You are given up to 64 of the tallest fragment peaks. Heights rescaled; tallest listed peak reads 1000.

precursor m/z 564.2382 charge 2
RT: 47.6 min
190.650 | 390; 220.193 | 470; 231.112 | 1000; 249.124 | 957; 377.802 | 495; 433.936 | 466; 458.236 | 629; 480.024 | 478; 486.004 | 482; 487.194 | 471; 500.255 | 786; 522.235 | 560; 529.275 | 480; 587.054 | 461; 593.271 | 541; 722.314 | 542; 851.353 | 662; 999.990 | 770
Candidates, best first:
1. EFEEAEAM(+15.99)R (confidence 0.99)
Modified residues: oxidation on M8 | Elemental formula: C46H70N12O19S | Cleavages seen: 4 of 8 | Protein: Translation initiation factor IF-2 (infB, Q8KFT1) | Observed mass: 1126.462 Da | Residues whose order the peaks leave open: E1-F2, E6-R9
Assignments: {"522.235": "y_4", "593.271": "y_5", "722.314": "y_6", "851.353": "y_7", "458.236": "y_4-CH4SO", "529.275": "y_5-CH4SO", "249.124": "a_2"}

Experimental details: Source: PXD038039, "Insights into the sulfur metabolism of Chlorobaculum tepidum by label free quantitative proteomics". The specimen is from Chlorobaculum tepidum TLS. Sample details: material: whole cell lysate; time: 20 hours post incubation. Digestion enzyme: trypsin. Which fragmentation method? HCD.